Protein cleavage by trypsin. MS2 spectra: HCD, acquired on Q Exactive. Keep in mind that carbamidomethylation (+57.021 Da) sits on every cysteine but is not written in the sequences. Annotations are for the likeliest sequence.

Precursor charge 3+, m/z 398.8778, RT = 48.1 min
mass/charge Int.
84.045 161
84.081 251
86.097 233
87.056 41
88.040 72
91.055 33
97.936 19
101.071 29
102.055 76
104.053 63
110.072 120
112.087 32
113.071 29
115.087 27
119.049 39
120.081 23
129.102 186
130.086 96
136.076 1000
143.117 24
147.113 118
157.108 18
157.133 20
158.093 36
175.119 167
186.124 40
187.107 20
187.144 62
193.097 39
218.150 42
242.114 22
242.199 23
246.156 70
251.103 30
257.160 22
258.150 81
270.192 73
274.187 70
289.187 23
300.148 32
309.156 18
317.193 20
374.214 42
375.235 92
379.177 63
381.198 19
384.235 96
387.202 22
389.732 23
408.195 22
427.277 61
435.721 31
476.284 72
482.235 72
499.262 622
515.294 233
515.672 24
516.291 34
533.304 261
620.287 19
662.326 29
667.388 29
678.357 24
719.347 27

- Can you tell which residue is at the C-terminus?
  Residue: arginine (R).

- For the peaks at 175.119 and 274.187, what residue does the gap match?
  The gap amounts to 99.068; the matching residue is valine (V) at residue mass 99.068.

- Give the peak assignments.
  175.12 = y1 +R | 274.19 = y2 +V | 375.24 = y3 +T | 476.28 = y4 +T | 533.30 = y5 +G | 270.19 = b2 +RL | 384.24 = b3 +N | 499.26 = b4 +D | 662.33 = b5 +Y | 719.35 = b6 +G | 157.11 = y1-H2O | 158.09 = y1-NH3 | 257.16 = y2-NH3 | 515.29 = y5-H2O | 258.15 = y5-H2O++ | 678.36 = y6-H2O | 482.24 = b4-NH3 | 242.20 = a2 | 86.10 = Imm-L/I | 87.06 = Imm-N | 88.04 = Imm-D | 112.09 = Imm-R-NH3 | 136.08 = Imm-Y

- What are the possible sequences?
  RLNDYGTTVR (99%)